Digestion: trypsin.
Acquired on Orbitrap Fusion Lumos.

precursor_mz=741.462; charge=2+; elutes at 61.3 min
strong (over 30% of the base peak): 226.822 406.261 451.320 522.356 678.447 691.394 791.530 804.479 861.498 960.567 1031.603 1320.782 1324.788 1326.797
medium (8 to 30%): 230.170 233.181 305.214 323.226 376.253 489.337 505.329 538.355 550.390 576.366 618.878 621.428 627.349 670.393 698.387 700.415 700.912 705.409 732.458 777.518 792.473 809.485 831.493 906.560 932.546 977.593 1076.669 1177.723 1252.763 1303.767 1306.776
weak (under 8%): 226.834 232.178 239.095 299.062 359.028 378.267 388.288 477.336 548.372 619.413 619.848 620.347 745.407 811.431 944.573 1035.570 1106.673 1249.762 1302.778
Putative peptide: [TMTpro]-ALTDVGAVK[TMTpro] (confidence 0.99)
PTMs: a TMTpro tag on the N-terminus and a TMTpro tag on K9 | Chemical formula: C54[13C]14H118N12[15N]4O19 | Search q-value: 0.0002 | Neutral mass: 1480.909 Da | Residues whose order the peaks leave open: T3-D4
Interpreted peaks: [(451.320, "y1 +K[TMTpro]"), (550.390, "y2 +V"), (621.428, "y3 +A"), (678.447, "y4 +G"), (777.518, "y5 +V"), (1106.673, "y8 +LTD"), (376.253, "b1 +[TMTpro]-A"), (489.337, "b2 +L"), (705.409, "b4 +TD"), (804.479, "b5 +V"), (861.498, "b6 +G"), (932.546, "b7 +A"), (1031.603, "b8 +V"), (732.458, "prec-H2O++"), (305.214, "whole tag")]